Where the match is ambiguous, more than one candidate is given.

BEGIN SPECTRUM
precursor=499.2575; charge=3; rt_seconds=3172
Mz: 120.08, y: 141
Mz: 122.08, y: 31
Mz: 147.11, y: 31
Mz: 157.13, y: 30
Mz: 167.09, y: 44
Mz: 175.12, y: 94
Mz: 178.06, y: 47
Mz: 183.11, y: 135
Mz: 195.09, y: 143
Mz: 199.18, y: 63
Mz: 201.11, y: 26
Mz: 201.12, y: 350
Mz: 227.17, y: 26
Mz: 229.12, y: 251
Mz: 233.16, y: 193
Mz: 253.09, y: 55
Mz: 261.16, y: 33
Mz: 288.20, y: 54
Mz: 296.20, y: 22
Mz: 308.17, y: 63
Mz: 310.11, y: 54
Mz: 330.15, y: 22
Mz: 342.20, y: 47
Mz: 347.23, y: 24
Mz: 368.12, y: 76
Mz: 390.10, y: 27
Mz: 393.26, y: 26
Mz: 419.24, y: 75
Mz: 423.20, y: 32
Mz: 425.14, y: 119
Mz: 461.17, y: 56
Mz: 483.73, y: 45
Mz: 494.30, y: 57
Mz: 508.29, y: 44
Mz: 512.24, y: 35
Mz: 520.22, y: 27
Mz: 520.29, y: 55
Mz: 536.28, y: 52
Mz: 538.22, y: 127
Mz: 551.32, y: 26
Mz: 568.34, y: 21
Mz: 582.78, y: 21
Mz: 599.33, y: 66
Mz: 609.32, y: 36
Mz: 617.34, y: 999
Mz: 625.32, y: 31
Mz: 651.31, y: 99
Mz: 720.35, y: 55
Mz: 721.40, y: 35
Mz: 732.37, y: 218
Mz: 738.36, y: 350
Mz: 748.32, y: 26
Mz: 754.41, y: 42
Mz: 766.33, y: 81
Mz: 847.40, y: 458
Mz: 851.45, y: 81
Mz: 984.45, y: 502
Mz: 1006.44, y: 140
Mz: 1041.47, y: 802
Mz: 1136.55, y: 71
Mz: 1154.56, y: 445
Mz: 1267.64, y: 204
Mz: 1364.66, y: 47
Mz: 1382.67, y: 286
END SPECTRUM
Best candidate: LDILGHDDPTMIR
Certainty: 99%
Next best: n/a
Chemical formula: C64H106N18O21S | Monoisotopic mass: 1494.7501 Da | Precursor mass error: +0.4 ppm | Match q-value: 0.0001 | Order taken from the database: none
Annotated peaks: int GH-CO at 167.09 | y(1)+ at 175.12 | int GH at 195.09 | int IL-CO at 199.18 | a(2)+ at 201.12 | int IL at 227.17 | b(2)+ at 229.12 | int HD at 253.09 | y(2)+ at 288.20 | int LGH at 308.17 | int GHD at 310.11 | int PTM at 330.15 | b(3)+ at 342.20 | int HDD at 368.12 | y(3)+ at 419.24 | int LGHD at 423.20 | int GHDD at 425.14 | y(8)-H2O++ at 483.73 | b(5)-H2O+ at 494.30 | y(9)-H2O++ at 512.24 | y(4)+ at 520.29 | y(5)-H2O+ at 599.33 | y(5)+ at 617.34 | y(11)-H2O++ at 625.32 | y(6)+ at 732.37 | y(7)+ at 847.40 | y(8)+ at 984.45 | y(9)+ at 1041.47 | y(10)-H2O+ at 1136.55 | y(10)+ at 1154.56 | y(11)+ at 1267.64 | y(12)-H2O+ at 1364.66 | y(12)+ at 1382.67

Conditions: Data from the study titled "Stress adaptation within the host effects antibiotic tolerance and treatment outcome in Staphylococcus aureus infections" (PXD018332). The specimen is from Staphylococcus aureus. Conditions of this sample: extract: insoluble protein fraction, trypsin digest. Enzymatic digestion was performed using trypsin. The instrument in this experiment was Q Exactive.